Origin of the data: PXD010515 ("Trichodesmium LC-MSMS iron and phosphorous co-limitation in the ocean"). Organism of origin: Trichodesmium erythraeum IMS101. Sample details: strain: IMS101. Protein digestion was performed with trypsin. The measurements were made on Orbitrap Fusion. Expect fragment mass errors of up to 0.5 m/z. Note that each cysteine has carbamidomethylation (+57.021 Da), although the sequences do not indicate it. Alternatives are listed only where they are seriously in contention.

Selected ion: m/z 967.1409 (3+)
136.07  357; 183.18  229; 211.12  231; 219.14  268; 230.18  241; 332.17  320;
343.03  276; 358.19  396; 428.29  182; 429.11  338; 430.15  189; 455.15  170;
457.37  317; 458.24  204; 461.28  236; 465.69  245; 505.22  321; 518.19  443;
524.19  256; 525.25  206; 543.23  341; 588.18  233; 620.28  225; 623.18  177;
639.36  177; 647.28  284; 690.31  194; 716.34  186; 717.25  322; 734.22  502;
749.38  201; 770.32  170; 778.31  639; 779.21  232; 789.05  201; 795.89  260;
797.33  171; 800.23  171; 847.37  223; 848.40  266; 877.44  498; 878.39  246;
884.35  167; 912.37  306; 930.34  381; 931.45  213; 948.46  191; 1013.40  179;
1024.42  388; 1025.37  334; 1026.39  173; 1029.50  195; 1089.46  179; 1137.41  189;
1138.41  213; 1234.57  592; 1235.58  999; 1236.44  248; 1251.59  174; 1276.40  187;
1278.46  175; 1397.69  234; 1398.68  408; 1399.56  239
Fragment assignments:
332.17: y3 +GQK
461.28: y4 +E
518.19: y5 +G
647.28: y6 +E
778.31: y7 +M
877.44: y8 +V
1024.42: y9 +F
1137.41: y10 +L
1234.57: y11 +P
1397.69: y12 +Y
505.22: b4
734.22: b6 +TQ
847.37: b7 +L
948.46: b8 +T
524.19: b9²⁺ +V
690.31: y12-H2O²⁺
358.19: b3-H2O
588.18: b5-H2O
716.34: b6-H2O
717.25: b6-NH3
1029.50: b9-H2O
219.14: a2
136.07: immonium Y
779.21: y7 13C
878.39: y8 13C
Ranking:
1) M(+15.99)VEETQLTVNDLIYPLFVMEGEGQK, secure
Mods: oxidation on M1
Chemical formula: C128H203N29O43S2
Precursor mass error: -0.8 ppm
Intensity explained: 45%
Bonds covered: 15 of 24
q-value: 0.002
Protein: Delta-aminolevulinic acid dehydratase (Tery_4608, Q10VZ2)
Position in protein: 27-51
Residues the ladder does not order: M1-E4, T5-Q6, N10-I13, G23-K25